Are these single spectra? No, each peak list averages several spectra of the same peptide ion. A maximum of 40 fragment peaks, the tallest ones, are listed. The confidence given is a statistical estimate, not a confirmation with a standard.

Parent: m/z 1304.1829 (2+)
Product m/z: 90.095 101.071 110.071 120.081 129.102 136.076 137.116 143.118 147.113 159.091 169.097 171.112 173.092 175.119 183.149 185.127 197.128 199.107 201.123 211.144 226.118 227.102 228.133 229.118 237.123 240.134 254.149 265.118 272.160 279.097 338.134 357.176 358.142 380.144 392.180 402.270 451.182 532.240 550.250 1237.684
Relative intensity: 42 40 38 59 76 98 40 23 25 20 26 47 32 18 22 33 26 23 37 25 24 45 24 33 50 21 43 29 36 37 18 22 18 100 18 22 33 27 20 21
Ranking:
1) VATYDLQPEMSSAELTEKLVAAIK (60%)
2) another sequence or form (40%)
Explained peaks:
147.113,y1
402.270,y4
171.112,b2
272.160,b3
550.250,b5
129.102,y1-H2O
254.149,b3-H2O
532.240,b5-H2O
143.118,a2
357.176,int. DLQ
358.142,int. PEM
380.144,int. TYD
392.180,int. YDL
451.182,int. ATYD
101.071,immonium Q
136.076,immonium Y

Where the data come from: Sampled organism(s): Escherichia coli. The technique used to fragment the peptides was HCD.